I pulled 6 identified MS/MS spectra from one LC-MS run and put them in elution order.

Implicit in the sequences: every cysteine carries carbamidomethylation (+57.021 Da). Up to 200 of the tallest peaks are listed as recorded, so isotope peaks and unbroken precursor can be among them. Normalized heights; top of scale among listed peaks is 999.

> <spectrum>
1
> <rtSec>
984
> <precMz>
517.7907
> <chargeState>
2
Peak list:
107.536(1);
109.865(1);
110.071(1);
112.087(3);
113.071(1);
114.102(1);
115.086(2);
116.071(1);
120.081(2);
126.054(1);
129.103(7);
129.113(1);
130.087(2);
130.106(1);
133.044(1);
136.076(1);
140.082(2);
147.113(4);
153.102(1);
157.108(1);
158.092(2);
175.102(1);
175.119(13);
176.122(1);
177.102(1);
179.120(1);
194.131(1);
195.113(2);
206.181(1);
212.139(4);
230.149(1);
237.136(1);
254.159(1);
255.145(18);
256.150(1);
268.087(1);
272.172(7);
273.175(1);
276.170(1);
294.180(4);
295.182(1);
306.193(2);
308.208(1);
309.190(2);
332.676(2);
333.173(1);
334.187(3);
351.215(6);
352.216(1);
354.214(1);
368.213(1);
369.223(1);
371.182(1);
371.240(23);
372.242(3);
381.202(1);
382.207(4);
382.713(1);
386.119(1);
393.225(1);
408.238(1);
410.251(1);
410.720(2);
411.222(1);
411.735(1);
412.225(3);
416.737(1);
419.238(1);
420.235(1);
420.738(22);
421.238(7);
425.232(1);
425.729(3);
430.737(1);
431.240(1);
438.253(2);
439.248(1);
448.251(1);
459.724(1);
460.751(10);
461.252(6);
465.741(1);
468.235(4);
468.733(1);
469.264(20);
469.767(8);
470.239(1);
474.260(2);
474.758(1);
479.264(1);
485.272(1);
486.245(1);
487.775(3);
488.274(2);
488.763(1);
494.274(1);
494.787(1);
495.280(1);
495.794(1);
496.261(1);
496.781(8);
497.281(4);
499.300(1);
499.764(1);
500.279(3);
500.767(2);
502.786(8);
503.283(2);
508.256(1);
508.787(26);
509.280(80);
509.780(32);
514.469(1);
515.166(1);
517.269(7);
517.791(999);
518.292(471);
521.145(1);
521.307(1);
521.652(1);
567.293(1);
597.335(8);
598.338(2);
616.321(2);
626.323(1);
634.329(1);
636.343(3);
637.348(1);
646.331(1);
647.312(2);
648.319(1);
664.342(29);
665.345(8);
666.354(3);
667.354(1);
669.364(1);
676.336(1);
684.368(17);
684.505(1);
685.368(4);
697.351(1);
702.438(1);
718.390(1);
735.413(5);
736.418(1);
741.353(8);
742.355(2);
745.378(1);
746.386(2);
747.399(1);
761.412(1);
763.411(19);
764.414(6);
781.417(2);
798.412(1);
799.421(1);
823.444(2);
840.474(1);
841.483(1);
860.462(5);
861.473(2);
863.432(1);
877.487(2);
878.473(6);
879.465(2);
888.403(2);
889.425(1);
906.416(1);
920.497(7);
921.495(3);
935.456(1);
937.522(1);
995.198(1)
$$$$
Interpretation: PPRSPEVPR
Match confidence: 99%
Close rivals: none
Modified residues: none; Order not fixed by the main ion series: none
Peak labels: 517.791 is parent++; 518.292 is parent++ isotope; 509.280 is parent-NH3++; 509.780 is parent-NH3++ isotope; 664.342 is b6+; 508.787 is parent-H2O++; 371.240 is y3+; 420.738 is y7++; 469.264 is y8++; 763.411 is b7+; 255.145 is y2-NH3+; 684.368 is y6+; 175.119 is y1+; 460.751 is y8-NH3++; 597.335 is y5+; 469.767 is y8++ isotope; 665.345 is b6+ isotope; 421.238 is y7++ isotope; 272.172 is y2+; 920.497 is y8-NH3+; 351.215 is b3+; 461.252 is y8-NH3++ isotope; 764.414 is b7+ isotope; 735.413 is a7+; 860.462 is b8+; 685.368 is y6+ isotope; 382.207 is b7++; 500.279 is y4+; 112.087 is Imm-R-NH3; 666.354 is int PRSPEV; 372.242 is y3+ isotope; 921.495 is y8-NH3+ isotope; 636.343 is a6+; 412.225 is y7-NH3++; 334.187 is b3-NH3+; 647.312 is b6-NH3+; 598.338 is y5+ isotope; 746.386 is b7-NH3+; 332.676 is b6++; 823.444 is y7-NH3+; 158.092 is y1-NH3+; 195.113 is b2+; 736.418 is a7+ isotope; 840.474 is y7+; 157.108 is y1-H2O+; 256.150 is y2-NH3+ isotope; 254.159 is y2-H2O+; 430.737 is b8++; 354.214 is y3-NH3+; 646.331 is b6-H2O+; 937.522 is y8+; 637.348 is a6+ isotope; 420.235 is b4-H2O+; 648.319 is b6-NH3+ isotope; 177.102 is b2-H2O+; 273.175 is y2+ isotope; 470.239 is int RSPE; 411.735 is y7-H2O++; 567.293 is int PRSPE; 129.113 is Imm-R; 667.354 is int PRSPEV isotope; 841.483 is y7+ isotope; 352.216 is b3+ isotope; 431.240 is b8++ isotope; 176.122 is y1+ isotope

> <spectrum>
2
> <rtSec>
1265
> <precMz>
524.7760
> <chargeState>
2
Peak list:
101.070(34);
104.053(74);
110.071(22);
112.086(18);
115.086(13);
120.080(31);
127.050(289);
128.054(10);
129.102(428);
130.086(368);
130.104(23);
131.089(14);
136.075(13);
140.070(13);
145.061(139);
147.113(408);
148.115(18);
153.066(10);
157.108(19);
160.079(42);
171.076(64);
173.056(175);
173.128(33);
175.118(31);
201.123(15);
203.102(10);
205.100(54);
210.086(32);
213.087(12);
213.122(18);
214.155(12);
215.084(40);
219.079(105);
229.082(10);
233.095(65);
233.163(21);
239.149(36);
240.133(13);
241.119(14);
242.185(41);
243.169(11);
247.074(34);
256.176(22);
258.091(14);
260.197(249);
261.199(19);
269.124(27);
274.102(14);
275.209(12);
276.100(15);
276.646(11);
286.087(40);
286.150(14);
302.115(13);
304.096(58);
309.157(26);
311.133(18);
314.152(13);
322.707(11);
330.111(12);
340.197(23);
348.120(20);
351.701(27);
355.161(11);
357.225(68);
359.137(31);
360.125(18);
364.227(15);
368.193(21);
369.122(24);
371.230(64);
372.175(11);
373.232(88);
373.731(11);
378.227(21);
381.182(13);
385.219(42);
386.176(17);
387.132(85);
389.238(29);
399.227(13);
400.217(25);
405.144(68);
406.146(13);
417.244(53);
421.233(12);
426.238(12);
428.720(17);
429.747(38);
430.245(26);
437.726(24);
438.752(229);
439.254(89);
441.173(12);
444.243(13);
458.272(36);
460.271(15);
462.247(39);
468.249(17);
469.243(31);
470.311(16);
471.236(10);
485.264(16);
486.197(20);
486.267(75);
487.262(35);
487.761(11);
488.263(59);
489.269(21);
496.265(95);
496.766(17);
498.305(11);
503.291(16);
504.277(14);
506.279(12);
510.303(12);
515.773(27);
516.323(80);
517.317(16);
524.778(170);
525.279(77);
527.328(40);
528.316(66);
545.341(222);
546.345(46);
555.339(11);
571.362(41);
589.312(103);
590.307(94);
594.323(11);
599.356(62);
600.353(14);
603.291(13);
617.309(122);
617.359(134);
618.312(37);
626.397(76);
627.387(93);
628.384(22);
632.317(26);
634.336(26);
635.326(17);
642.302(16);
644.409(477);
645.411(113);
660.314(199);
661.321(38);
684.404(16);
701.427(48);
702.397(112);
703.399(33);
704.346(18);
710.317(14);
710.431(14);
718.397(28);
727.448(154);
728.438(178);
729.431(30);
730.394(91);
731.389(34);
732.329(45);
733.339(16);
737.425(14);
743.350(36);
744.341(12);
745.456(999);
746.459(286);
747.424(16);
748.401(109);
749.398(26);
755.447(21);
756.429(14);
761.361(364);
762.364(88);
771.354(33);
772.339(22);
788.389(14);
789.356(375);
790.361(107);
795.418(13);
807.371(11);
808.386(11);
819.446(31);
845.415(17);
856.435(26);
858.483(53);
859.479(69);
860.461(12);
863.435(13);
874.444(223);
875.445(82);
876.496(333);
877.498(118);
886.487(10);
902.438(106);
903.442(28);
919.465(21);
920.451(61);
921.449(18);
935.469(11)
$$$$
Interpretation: GDMTVRELK
Match confidence: 99%
Close rivals: none
Modified residues: none; Order not fixed by the main ion series: none
Peak labels: 745.456 is y6+; 644.409 is y5+; 129.102 is y1-H2O+; 147.113 is y1+; 789.356 is b7+; 130.086 is y1-NH3+; 761.361 is a7+; 876.496 is y7+; 746.459 is y6+ isotope; 260.197 is y2+; 438.752 is y7++; 874.444 is a8+; 545.341 is y4+; 660.314 is b6+; 173.056 is b2+; 524.778 is parent++; 727.448 is y6-H2O+; 145.061 is a2+; 877.498 is y7+ isotope; 645.411 is y5+ isotope; 790.361 is b7+ isotope; 902.438 is b8+; 219.079 is int DM-CO; 496.265 is y8++; 627.387 is y5-NH3+; 439.254 is y7++ isotope; 373.232 is y6++; 762.364 is a7+ isotope; 387.132 is b4-H2O+; 875.445 is a8+ isotope; 525.279 is parent++ isotope; 626.397 is y5-H2O+; 486.267 is int TVRE; 104.053 is Imm-M; 405.144 is b4+; 357.225 is int TVR; 528.316 is y4-NH3+; 233.095 is int MT; 371.230 is y3-H2O+; 488.263 is int MTVR; 304.096 is b3+; 205.100 is int MT-CO; 858.483 is y7-H2O+; 546.345 is y4+ isotope; 385.219 is int VRE; 242.185 is y2-H2O+; 215.084 is int MT-H2O; 527.328 is y4-H2O+; 286.087 is b3-H2O+; 429.747 is y7-H2O++; 661.321 is b6+ isotope; 487.262 is y8-H2O++; 247.074 is int DM; 173.128 is int TV-CO; 389.238 is y3+; 903.442 is b8+ isotope; 515.773 is parent-H2O++; 430.245 is y7-H2O++ isotope; 632.317 is a6+; 130.104 is y1-H2O+ isotope; 256.176 is int VR; 489.269 is int MTVR isotope; 348.120 is int DMT; 486.197 is b5-H2O+; 261.199 is y2+ isotope; 148.115 is y1+ isotope; 112.086 is Imm-R-NH3; 496.766 is y8++ isotope; 386.176 is b7-H2O++; 642.302 is b6-H2O+; 364.227 is y6-H2O++; 201.123 is int TV; 276.100 is a3+; 131.089 is y1-NH3+ isotope; 286.150 is int RE; 406.146 is b4+ isotope; 330.111 is int DMT-H2O; 487.761 is y8-H2O++ isotope; 373.731 is y6++ isotope; 498.305 is int VREL; 322.707 is y5++; 243.169 is y2-NH3+

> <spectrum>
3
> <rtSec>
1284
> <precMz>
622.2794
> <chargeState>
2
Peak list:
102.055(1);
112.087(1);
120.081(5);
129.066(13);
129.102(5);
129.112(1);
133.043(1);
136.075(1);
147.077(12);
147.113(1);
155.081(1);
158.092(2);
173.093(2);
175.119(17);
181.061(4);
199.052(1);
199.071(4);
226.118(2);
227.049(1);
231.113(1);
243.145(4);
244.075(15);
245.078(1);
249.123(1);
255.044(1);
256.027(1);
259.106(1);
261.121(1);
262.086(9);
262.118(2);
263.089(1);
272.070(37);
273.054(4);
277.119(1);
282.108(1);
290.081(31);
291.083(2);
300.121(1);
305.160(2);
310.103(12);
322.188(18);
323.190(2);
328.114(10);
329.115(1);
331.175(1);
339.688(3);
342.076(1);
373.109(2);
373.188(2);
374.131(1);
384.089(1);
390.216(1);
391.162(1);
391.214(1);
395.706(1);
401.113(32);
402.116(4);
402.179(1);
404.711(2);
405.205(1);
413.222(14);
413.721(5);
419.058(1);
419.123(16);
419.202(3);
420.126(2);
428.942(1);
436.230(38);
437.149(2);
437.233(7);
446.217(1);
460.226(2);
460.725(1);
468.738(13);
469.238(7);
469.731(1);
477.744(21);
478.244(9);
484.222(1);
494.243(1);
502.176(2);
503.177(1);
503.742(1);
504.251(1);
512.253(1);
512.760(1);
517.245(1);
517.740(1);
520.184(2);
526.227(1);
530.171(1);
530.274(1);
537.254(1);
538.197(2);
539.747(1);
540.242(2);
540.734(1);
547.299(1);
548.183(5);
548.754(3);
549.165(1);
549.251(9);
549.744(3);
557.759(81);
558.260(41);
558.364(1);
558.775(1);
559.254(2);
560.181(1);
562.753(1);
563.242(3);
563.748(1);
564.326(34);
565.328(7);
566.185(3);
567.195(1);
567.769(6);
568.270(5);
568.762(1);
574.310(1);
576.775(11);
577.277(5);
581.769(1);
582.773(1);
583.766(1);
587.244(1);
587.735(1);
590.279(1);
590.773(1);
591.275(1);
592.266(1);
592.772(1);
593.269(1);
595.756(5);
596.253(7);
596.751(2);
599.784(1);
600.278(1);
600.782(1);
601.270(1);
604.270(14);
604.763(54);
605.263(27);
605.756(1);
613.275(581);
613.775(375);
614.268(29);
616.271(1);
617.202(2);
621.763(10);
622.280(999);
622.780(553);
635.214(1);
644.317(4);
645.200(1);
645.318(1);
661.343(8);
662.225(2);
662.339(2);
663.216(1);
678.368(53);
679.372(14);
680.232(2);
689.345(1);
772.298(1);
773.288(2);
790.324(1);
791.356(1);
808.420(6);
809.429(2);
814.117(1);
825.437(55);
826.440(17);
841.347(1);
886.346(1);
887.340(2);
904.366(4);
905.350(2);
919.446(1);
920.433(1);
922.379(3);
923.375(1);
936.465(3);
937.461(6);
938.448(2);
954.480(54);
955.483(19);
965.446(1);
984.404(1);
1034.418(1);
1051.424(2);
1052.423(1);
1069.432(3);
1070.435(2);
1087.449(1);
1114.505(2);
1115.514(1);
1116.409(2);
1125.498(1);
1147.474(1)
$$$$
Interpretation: ECEFNKNFR
Match confidence: 99%
Close rivals: none
Modified residues: only the fixed ones; Order not fixed by the main ion series: none
Peak labels: 622.280 is parent++; 613.275 is parent-H2O++; 622.780 is parent++ isotope; 613.775 is parent-H2O++ isotope; 557.759 is y8++; 825.437 is y6+; 954.480 is y7+; 678.368 is y5+; 558.260 is y8++ isotope; 436.230 is y3+; 272.070 is b2-H2O+; 564.326 is y4+; 401.113 is b3-H2O+; 290.081 is b2+; 477.744 is y7++; 955.483 is y7+ isotope; 322.188 is y2+; 826.440 is y6+ isotope; 175.119 is y1+; 419.123 is b3+; 413.222 is y6++; 679.372 is y5+ isotope; 468.738 is y7-H2O++; 478.244 is y7++ isotope; 262.086 is a2+; 549.251 is y8-NH3++; 661.343 is y5-NH3+; 565.328 is y4+ isotope; 437.233 is y3+ isotope; 469.238 is y7-H2O++ isotope; 937.461 is y7-NH3+; 548.183 is b4-H2O+; 120.081 is Imm-F; 413.721 is y6++ isotope; 402.116 is b3-H2O+ isotope; 904.366 is b7-H2O+; 243.145 is int NK; 419.202 is y3-NH3+; 1069.432 is b8+; 548.754 is y8-H2O++; 936.465 is y7-H2O+; 339.688 is y5++; 922.379 is b7+; 291.083 is b2+ isotope; 420.126 is b3+ isotope; 905.350 is b7-NH3+; 323.190 is y2+ isotope; 1051.424 is b8-H2O+; 404.711 is y6-NH3++; 1114.505 is y8+; 262.118 is int FN; 1070.435 is b8+ isotope; 662.225 is b5-H2O+; 437.149 is int CEF; 158.092 is y1-NH3+; 680.232 is b5+; 305.160 is y2-NH3+; 547.299 is y4-NH3+; 112.087 is Imm-R-NH3; 1052.423 is b8-H2O+ isotope; 249.123 is int EF-CO; 133.043 is Imm-C(cam); 277.119 is int EF; 790.324 is b6-H2O+; 102.055 is a1+; 390.216 is int FNK; 923.375 is b7+ isotope; 391.162 is int EFN; 1115.514 is y8+ isotope; 263.089 is a2+ isotope; 331.175 is y5-NH3++; 259.106 is int EF-H2O; 129.112 is Imm-R

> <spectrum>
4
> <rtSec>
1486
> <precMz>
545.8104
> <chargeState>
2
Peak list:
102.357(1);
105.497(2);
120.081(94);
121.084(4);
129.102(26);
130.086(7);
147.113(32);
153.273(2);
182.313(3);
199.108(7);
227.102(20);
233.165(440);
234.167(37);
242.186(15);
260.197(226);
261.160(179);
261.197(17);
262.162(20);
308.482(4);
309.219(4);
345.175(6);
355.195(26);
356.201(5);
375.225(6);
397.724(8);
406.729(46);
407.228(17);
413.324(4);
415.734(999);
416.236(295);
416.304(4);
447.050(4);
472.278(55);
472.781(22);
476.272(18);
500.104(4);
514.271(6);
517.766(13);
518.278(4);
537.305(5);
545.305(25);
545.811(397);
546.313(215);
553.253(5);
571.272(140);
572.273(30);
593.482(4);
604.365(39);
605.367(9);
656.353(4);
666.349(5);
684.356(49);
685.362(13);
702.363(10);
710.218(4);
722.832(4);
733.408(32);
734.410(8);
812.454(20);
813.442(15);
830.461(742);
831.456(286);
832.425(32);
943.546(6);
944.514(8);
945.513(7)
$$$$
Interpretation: FLPEKTDLK
Match confidence: 99%
Close rivals: none
Modified residues: none; Order not fixed by the main ion series: none
Peak labels: 415.734 is y7++; 830.461 is y7+; 233.165 is a2+; 545.811 is parent++; 416.236 is y7++ isotope; 260.197 is y2+; 546.313 is parent++ isotope; 261.160 is b2+; 571.272 is int PEKTD; 120.081 is Imm-F; 472.278 is y8++; 684.356 is int PEKTDL; 406.729 is y7-H2O++; 604.365 is y5+; 234.167 is a2+ isotope; 147.113 is y1+; 733.408 is y6+; 572.273 is int PEKTD isotope; 355.195 is int PEK; 129.102 is y1-H2O+; 472.781 is y8++ isotope; 262.162 is b2+ isotope; 812.454 is y7-H2O+; 227.102 is int PE; 476.272 is y4+; 407.228 is y7-H2O++ isotope; 261.197 is y2+ isotope; 242.186 is y2-H2O+; 813.442 is y7-NH3+; 685.362 is int PEKTDL isotope; 605.367 is y5+ isotope; 734.410 is y6+ isotope; 944.514 is b8+; 945.513 is b8+ isotope; 199.108 is int PE-CO; 130.086 is y1-NH3+; 375.225 is y3+; 345.175 is int KTD; 943.546 is y8+; 356.201 is int PEK isotope; 121.084 is Imm-F isotope

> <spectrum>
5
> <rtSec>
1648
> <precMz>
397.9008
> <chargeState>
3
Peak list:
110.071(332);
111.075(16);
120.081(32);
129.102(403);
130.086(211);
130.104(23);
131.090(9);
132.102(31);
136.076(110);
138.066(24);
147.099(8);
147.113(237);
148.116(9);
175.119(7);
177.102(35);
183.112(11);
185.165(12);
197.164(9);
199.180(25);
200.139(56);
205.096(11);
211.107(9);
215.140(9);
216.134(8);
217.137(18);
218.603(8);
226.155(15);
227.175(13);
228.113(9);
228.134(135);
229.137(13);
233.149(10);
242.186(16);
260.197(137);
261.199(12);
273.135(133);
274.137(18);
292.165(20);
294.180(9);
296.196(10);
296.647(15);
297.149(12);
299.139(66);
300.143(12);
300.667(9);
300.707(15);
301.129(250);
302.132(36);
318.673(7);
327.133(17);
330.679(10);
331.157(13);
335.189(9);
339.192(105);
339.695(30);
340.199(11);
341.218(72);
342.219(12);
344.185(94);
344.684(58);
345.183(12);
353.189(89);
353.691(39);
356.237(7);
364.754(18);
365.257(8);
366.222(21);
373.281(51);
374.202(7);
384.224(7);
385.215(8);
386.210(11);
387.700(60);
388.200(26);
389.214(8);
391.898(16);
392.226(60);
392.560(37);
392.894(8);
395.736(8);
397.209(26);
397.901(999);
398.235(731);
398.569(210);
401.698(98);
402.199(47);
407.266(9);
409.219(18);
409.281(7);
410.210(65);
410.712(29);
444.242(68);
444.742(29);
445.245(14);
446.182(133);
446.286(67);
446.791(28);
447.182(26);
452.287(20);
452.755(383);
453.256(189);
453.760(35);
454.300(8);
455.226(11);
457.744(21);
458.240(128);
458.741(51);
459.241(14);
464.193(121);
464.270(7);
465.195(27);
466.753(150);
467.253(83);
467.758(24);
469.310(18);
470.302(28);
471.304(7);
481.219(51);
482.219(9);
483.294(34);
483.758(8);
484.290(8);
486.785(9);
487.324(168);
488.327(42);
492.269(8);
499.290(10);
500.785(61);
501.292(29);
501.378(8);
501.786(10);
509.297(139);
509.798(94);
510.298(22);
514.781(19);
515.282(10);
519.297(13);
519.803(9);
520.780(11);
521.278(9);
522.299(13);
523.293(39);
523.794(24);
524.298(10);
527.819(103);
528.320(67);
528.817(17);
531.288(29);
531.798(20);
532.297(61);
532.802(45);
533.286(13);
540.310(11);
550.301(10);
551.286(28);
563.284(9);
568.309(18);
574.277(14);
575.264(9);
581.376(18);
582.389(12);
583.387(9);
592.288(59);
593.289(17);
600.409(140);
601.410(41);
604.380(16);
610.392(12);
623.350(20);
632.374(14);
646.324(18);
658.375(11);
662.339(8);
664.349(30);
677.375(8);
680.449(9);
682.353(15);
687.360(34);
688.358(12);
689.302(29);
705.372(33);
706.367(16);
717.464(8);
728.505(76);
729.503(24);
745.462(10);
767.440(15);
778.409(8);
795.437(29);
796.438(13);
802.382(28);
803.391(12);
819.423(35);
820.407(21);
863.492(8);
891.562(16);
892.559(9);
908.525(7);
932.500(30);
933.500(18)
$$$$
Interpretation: HYYKLNIIK
Match confidence: 99%
Close rivals: none
Modified residues: none; Order not fixed by the main ion series: none
Peak labels: 397.901 is parent+++; 398.235 is parent+++ isotope; 129.102 is y1-H2O+; 110.071 is Imm-H; 301.129 is b2+; 147.113 is y1+; 130.086 is y1-NH3+; 398.569 is parent+++ 2nd isotope; 487.324 is y4+; 466.753 is b7++; 600.409 is y5+; 260.197 is y2+; 228.134 is int LN; 446.182 is b3-H2O+; 273.135 is a2+; 458.240 is b7-NH3++; 464.193 is b3+; 136.076 is Imm-Y; 527.819 is y8++; 401.698 is b6-NH3++; 344.185 is b5-H2O++; 353.189 is b5++; 467.253 is b7++ isotope; 728.505 is y6+; 341.218 is int LNI; 446.286 is y7++; 528.320 is y8++ isotope; 299.139 is int YY-CO; 410.210 is b6++; 392.226 is parent-NH3+++; 592.288 is b4+; 344.684 is b5-H2O++ isotope; 200.139 is int LN-CO; 373.281 is y3+; 458.741 is b7-NH3++ isotope; 402.199 is b6-NH3++ isotope; 488.327 is y4+ isotope; 601.410 is y5+ isotope; 353.691 is b5++ isotope; 523.293 is b8++; 392.560 is parent-NH3+++ isotope; 302.132 is b2+ isotope; 687.360 is b5-H2O+; 705.372 is b5+; 932.500 is b7+; 410.712 is b6++ isotope; 802.382 is b6-NH3+; 470.302 is y4-NH3+; 446.791 is y7++ isotope; 465.195 is b3+ isotope; 447.182 is b3-H2O+ isotope; 199.180 is int II-CO; 729.503 is y6+ isotope; 523.794 is b8++ isotope; 467.758 is b7++ 2nd isotope; 130.104 is y1-H2O+ isotope; 457.744 is b7-H2O++; 292.165 is int YK; 514.781 is b8-NH3++; 933.500 is b7+ isotope; 274.137 is a2+ isotope; 364.754 is y6++; 568.309 is int YYKL; 469.310 is y4-H2O+; 528.817 is y8++ 2nd isotope; 593.289 is b4+ isotope; 327.133 is int YY; 242.186 is y2-H2O+; 391.898 is parent-H2O+++; 891.562 is y7+; 111.075 is Imm-H isotope; 300.707 is y5++; 296.647 is b4++; 459.241 is b7-NH3++ 2nd isotope; 574.277 is b4-H2O+; 227.175 is int II; 229.137 is int LN isotope; 261.199 is y2+ isotope; 300.143 is int YY-CO isotope; 688.358 is b5-H2O+ isotope; 297.149 is b4++ isotope; 345.183 is b5-H2O++ 2nd isotope; 342.219 is int LNI isotope; 803.391 is b6-NH3+ isotope; 455.226 is int YYK; 524.298 is b8++ 2nd isotope; 515.282 is b8-NH3++ isotope; 892.559 is y7+ isotope; 148.116 is y1+ isotope; 575.264 is b4-NH3+; 131.090 is y1-NH3+ isotope; 454.300 is int LNII; 365.257 is y6++ isotope; 392.894 is parent-NH3+++ 2nd isotope; 677.375 is a5+; 471.304 is y4-NH3+ isotope

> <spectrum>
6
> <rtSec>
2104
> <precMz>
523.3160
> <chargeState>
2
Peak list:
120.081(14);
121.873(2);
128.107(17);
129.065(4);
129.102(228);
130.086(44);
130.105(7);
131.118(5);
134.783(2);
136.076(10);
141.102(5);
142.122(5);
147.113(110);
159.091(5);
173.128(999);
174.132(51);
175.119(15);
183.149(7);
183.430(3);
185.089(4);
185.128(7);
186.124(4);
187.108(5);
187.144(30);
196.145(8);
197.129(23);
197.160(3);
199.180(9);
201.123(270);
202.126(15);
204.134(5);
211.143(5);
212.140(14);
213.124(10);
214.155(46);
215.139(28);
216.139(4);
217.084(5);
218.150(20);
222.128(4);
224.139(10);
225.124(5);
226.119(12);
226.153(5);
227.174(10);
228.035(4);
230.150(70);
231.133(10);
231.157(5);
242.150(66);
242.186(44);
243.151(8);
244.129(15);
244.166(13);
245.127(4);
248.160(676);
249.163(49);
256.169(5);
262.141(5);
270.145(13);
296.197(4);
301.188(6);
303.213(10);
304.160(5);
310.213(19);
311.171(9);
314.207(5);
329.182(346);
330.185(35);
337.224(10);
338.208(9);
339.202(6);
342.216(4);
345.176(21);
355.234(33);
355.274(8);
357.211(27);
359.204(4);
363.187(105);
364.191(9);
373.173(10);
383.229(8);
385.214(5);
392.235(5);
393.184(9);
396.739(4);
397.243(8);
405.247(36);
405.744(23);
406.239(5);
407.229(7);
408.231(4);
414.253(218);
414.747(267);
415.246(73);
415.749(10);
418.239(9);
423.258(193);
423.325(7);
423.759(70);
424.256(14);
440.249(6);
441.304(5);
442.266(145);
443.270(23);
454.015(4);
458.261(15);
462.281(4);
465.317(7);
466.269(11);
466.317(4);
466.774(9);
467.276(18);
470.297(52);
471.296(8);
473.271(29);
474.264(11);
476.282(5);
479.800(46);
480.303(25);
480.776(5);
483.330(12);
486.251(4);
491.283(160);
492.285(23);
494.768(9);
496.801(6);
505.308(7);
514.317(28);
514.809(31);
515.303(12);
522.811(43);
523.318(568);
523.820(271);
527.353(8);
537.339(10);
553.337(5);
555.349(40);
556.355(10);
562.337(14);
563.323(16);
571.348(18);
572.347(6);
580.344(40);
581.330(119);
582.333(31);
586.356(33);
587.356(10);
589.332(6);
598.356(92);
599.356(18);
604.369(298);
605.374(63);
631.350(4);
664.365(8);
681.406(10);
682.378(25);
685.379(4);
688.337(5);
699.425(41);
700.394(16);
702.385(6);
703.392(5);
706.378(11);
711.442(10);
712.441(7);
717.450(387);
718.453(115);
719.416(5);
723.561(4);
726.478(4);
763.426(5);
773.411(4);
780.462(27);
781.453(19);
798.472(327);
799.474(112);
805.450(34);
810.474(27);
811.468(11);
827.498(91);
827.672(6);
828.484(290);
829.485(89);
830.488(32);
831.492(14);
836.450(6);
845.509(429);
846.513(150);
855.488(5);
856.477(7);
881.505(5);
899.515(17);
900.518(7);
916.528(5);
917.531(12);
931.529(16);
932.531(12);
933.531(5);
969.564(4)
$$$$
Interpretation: SIQILKDTK
Match confidence: 99%
Close rivals: none
Modified residues: none; Order not fixed by the main ion series: none
Peak labels: 173.128 is a2+; 248.160 is y2+; 523.318 is parent++; 845.509 is y7+; 717.450 is y6+; 329.182 is b3+; 798.472 is b7+; 604.369 is y5+; 828.484 is y7-NH3+; 523.820 is parent++ isotope; 201.123 is b2+; 414.747 is y7-NH3++; 129.102 is y1-H2O+; 414.253 is y7-H2O++; 423.258 is y7++; 491.283 is y4+; 846.513 is y7+ isotope; 442.266 is b4+; 718.453 is y6+ isotope; 799.474 is b7+ isotope; 147.113 is y1+; 363.187 is y3+; 827.498 is y7-H2O+; 829.485 is y7-NH3+ isotope; 415.246 is y7-NH3++ isotope; 230.150 is y2-H2O+; 423.759 is y7++ isotope; 242.150 is int IQ; 605.374 is y5+ isotope; 470.297 is int ILKD; 174.132 is a2+ isotope; 249.163 is y2+ isotope; 214.155 is int IQ-CO; 479.800 is y8++; 130.086 is y1-NH3+; 242.186 is int LK; 555.349 is b5+; 330.185 is b3+ isotope; 586.356 is y5-H2O+; 355.234 is int IQI; 830.488 is y7-NH3+ 2nd isotope; 473.271 is y4-H2O+; 357.211 is int LKD; 780.462 is b7-H2O+; 480.303 is y8++ isotope; 492.285 is y4+ isotope; 443.270 is b4+ isotope; 345.176 is y3-H2O+; 899.515 is b8+; 458.261 is int LKDT; 244.129 is int KD; 202.126 is b2+ isotope; 424.256 is y7++ 2nd isotope; 831.492 is y7-NH3+ 3rd isotope; 483.330 is int QILK; 231.133 is y2-NH3+; 587.356 is y5-H2O+ isotope; 556.355 is b5+ isotope; 415.749 is y7-NH3++ 2nd isotope; 227.174 is int IL; 537.339 is b5-H2O+; 364.191 is y3+ isotope; 311.171 is b3-H2O+; 199.180 is int IL-CO; 527.353 is a5+; 471.296 is int ILKD isotope; 243.151 is int IQ isotope; 130.105 is y1-H2O+ isotope; 900.518 is b8+ isotope; 301.188 is a3+; 217.084 is int DT; 881.505 is b8-H2O+

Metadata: The sample: run type: standard. Frag. method: HCD. Material: synthetic peptides.